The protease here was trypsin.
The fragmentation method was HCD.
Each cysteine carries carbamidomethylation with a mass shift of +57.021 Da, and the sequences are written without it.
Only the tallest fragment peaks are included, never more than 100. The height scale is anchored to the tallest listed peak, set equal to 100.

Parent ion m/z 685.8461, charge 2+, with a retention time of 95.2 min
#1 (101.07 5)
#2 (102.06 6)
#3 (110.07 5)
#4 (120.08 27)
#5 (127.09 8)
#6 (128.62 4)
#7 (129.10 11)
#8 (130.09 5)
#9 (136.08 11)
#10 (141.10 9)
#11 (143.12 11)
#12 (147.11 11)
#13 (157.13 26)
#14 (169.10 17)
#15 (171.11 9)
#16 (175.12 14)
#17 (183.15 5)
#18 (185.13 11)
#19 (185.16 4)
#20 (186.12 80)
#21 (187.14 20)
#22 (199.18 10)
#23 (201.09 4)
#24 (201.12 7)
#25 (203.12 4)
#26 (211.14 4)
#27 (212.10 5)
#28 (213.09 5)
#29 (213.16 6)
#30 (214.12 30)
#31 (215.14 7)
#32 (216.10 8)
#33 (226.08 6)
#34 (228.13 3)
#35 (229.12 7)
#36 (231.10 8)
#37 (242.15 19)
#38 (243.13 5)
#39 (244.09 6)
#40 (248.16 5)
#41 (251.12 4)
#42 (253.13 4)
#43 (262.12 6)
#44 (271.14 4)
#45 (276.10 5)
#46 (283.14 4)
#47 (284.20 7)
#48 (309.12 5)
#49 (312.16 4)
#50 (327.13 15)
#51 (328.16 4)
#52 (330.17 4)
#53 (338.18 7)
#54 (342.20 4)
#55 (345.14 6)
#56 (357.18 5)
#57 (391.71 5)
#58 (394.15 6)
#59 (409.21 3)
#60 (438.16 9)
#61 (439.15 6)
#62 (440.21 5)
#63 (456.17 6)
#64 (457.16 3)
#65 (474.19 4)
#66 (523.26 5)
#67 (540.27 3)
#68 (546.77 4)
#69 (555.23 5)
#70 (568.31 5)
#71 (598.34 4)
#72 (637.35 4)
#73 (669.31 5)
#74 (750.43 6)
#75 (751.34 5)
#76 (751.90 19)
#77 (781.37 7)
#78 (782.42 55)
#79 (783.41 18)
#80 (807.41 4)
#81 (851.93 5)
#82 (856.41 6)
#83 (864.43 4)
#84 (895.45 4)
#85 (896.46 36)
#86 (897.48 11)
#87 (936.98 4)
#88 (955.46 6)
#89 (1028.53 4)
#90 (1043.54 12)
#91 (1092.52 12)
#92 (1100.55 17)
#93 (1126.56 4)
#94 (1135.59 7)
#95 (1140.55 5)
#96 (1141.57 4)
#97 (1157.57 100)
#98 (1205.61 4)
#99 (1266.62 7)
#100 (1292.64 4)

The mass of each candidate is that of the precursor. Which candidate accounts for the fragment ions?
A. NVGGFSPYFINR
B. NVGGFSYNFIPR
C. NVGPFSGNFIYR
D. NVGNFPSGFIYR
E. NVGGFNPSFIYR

Choice E, NVGGFNPSFIYR.

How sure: 99%
Peak identities: 120.08 [immonium F]; 136.08 [immonium Y]; 175.12 [y1+]; 186.12 [a2+]; 212.10 [int(NP)]; 214.12 [b2+]; 253.13 [b3-H2O+]; 262.12 [int(FN)]; 271.14 [b3+]; 328.16 [b4+]; 338.18 [y2+]; 391.71 [y6++]; 598.34 [y4+]; 782.42 [y6+]; 896.46 [y7+]; 1043.54 [y8+]; 1100.55 [y9+]; 1140.55 [y10-NH3+]; 1157.57 [y10+]